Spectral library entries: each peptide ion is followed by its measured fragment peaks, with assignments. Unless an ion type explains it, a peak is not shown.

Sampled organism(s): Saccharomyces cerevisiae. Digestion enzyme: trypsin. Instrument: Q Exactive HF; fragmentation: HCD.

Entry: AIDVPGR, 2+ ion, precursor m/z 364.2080
112.087 3 imm(R-NH3)
155.081 3 PG internal
157.134 100 a2
158.092 3 y1-NH3
175.119 20 y1
185.129 20 b2
197.128 3 VP internal
201.123 3 ID-CO internal
229.117 4 ID internal
232.140 13 y2
300.155 17 b3
312.167 24 y3-NH3
329.193 47 y3
428.261 58 y4
526.264 3 y5-NH3
543.289 83 y5
Confidence: 99%

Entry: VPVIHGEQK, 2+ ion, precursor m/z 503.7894
110.072 31 imm(H)
129.102 58 y1-H2O
130.087 21 y1-NH3
147.113 40 y1
169.133 49 a2
197.129 55 b2
258.146 22 y2-NH3
296.196 10 b3
454.254 100 y8 2+
461.235 26 y4
598.294 53 y5
711.379 60 y6
810.447 43 y7
907.499 26 y8
Confidence: 99%

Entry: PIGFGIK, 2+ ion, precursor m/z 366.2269
120.081 39 imm(F)
129.102 37 y1-H2O
130.086 24 y1-NH3
147.113 53 y1
183.149 25 a2
317.218 8 y3
521.308 14 y5
617.362 100 y6-NH3
634.392 10 y6
Confidence: 98%

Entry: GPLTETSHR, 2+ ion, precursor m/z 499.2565
110.071 5 imm(H)
127.087 44 a2
155.081 69 b2
175.119 15 y1
183.149 6 PL-CO internal
211.144 4 PL internal
240.171 6 a3
250.155 4 b3-H2O
268.165 9 b3
312.176 4 y2
351.203 4 b4-H2O
365.678 3 y6 2+
369.213 5 b4
399.210 8 y3
461.742 5 y8-H2O 2+
470.748 7 y8 2+
490.251 7 p-H2O 2+
611.288 4 y5-H2O
629.299 38 y5
712.339 8 y6-H2O
713.324 4 y6-NH3
730.348 100 y6
825.418 9 y7-H2O
843.431 44 y7
Confidence: 99%

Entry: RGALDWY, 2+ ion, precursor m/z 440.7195
136.076 47 imm(Y)
159.092 41 imm(W)
182.081 30 y1
201.123 22 LD-CO internal
229.118 5 LD internal
370.256 5 a4
398.252 9 b4
496.250 7 b5-NH3
513.278 100 b5
671.362 6 a6
699.357 11 b6
Confidence: 85%

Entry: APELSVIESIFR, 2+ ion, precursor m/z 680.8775
120.081 38 imm(F)
141.102 22 a2
169.097 25 b2
175.119 10 y1
199.108 17 PE-CO internal
201.124 9 LS internal
215.138 11 EL-CO internal
227.102 43 PE internal
243.134 10 EL internal
298.140 37 b3
340.188 16 PEL internal
383.231 8 a4
411.225 8 b4
427.221 7 PELS internal
522.304 18 y4
645.364 10 y11 2+
651.346 25 y5
764.433 48 y6
863.500 34 y7
950.531 100 y8
1063.615 49 y9
1192.658 35 y10
Confidence: 99%